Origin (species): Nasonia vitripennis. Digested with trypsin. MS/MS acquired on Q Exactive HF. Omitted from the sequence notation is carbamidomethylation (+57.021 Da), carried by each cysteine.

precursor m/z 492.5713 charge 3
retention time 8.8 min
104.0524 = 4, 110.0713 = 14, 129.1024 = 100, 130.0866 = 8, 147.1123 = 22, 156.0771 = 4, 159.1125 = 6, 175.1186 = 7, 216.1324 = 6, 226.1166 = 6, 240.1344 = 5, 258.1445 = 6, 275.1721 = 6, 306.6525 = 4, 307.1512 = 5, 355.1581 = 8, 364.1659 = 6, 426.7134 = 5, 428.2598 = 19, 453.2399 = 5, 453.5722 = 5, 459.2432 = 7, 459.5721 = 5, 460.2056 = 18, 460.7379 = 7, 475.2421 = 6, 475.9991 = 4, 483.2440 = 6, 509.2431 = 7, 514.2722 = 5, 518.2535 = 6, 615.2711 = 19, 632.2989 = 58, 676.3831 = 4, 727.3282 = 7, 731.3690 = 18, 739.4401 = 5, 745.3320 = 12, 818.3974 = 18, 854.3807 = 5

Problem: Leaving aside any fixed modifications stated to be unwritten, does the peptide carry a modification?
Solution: No modifications to list.

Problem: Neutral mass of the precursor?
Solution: Multiplying (m/z − 1.00728) by 3 gives a neutral mass of 1474.692 Da.

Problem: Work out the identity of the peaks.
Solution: y1 at 147.1123, y2 at 275.1721, y4 at 518.2535, y5 at 632.2989, y6 at 731.3690, y7 at 818.3974, b2 at 216.1324, b4 at 460.2056, b7 at 745.3320, y1-H2O at 129.1024, y1-NH3 at 130.0866, y2-NH3 at 258.1445, y5-NH3 at 615.2711, b7-H2O at 727.3282, b7-H2O²⁺ at 364.1659

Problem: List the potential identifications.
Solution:
- SKDEPTSVNNEQK [almost certain, 99%]